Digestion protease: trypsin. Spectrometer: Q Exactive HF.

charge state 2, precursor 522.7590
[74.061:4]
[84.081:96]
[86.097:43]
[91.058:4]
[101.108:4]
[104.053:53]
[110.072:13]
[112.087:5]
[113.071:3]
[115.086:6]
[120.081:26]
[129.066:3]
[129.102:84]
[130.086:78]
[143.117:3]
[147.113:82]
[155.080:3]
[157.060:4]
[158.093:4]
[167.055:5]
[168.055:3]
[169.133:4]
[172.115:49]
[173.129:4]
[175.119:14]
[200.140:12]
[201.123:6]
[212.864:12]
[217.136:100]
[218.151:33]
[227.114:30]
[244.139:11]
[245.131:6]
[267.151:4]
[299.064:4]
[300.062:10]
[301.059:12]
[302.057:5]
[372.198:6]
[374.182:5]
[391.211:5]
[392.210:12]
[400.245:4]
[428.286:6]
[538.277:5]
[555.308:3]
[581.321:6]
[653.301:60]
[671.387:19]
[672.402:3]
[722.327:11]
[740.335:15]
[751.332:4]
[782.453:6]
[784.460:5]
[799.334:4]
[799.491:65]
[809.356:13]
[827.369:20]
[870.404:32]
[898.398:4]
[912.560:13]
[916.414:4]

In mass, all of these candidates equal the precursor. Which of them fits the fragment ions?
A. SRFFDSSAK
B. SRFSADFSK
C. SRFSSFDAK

Answer: A
b and y ions that find a matching peak: 10 for A, 4 for B and 6 for C.

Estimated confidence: 99%
Fragment ions: imm. K-NH3 at 84.081 | imm. K at 101.108 | imm. R-NH3 at 112.087 | imm. F at 120.081 | y1-H2O at 129.102 | y1-NH3 at 130.086 | y1 at 147.113 | y2-H2O at 200.140 | y2-NH3 at 201.123 | y2 at 218.151 | b2-NH3 at 227.114 | b2 at 244.139 | b3-NH3 at 374.182 | b3 at 391.211 | y4 at 392.210 | b4 at 538.277 | b5 at 653.301 | b6-H2O at 722.327 | b6 at 740.335 | b7-H2O at 809.356 | b7 at 827.369 | a8 at 870.404 | b8 at 898.398